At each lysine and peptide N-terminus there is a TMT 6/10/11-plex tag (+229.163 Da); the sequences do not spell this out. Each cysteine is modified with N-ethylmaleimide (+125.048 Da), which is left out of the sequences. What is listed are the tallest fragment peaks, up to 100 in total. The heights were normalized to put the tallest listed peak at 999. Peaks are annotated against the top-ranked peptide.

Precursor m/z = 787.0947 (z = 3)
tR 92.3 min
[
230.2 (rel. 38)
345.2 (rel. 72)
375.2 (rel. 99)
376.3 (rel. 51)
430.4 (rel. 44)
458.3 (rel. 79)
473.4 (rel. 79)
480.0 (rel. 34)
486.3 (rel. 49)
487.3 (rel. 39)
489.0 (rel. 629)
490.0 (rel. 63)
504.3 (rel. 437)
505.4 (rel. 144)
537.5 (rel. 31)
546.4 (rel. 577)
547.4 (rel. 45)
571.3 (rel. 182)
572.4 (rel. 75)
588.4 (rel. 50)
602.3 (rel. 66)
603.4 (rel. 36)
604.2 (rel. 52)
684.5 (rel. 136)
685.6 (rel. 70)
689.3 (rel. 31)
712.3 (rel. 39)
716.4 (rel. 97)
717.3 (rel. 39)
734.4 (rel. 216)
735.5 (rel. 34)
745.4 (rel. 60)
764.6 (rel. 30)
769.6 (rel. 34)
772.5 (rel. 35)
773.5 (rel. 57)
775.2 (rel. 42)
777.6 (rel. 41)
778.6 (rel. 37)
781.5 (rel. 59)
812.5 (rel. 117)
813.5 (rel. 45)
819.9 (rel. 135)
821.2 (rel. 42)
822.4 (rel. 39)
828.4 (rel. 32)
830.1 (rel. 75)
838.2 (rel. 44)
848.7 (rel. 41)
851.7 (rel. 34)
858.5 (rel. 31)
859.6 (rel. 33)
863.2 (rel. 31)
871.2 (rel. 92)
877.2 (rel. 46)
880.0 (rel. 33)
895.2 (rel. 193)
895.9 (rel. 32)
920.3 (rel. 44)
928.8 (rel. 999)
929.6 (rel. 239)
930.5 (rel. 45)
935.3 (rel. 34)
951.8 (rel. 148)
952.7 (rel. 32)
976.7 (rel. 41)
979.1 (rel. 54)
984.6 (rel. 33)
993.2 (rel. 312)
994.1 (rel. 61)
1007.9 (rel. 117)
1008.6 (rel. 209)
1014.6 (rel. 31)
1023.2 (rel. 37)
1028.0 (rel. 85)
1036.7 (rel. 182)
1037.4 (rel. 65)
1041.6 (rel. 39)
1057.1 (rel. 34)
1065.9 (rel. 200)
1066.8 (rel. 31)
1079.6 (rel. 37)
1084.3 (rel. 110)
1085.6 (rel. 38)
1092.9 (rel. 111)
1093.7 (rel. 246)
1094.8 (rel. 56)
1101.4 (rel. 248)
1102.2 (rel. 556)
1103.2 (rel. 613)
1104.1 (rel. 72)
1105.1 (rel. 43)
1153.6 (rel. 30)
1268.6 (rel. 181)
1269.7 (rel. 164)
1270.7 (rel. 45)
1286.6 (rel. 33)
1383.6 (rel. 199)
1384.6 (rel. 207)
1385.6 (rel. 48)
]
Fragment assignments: b1+ = 345.2, y3+ = 375.2, b2+ = 458.3, y4-H2O+ = 486.3, y6++ = 489.0, y4+ = 504.3, y4+ 13C = 505.4, y7++ = 546.4, b3+ = 571.3, b3+ 13C = 572.4, b4+ = 684.5, b4+ 13C = 685.6, b5+ = 812.5, b5+ 13C = 813.5, b10++ = 871.2, y12++ = 895.2, b11++ = 928.8, y13++ = 951.8, b12++ = 993.2, y14++ = 1007.9, b13-NH3++ or b13-H2O++ = 1028.0, b13++ = 1036.7, b14-H2O++ = 1084.3, b14++ = 1092.9, b7+ = 1153.6, b8+ = 1268.6, b8+ 13C = 1269.7, b9+ = 1383.6, b9+ 13C = 1384.6
Matches:
1) DLILQCLDDKDESIR (prob. 0.99)
PTMs: only the fixed ones | Chemical formula: C96[13C]8H173N23[15N]2O34S | Calculated monoisotopic mass: 2358.2507 Da | Precursor error: +4.9 ppm | Protein's organism: Mus musculus | Measured neutral mass: 2358.262 Da | Residues the ladder does not order: C6-L7

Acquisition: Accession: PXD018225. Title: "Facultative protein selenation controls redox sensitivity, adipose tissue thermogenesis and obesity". Taxon: Mus musculus. The digesting enzyme was trypsin. Fragmentation was carried out by CID, with LTQ Orbitrap Velos as the instrument. Fragments were measured at unit resolution, so match them within 0.5 m/z.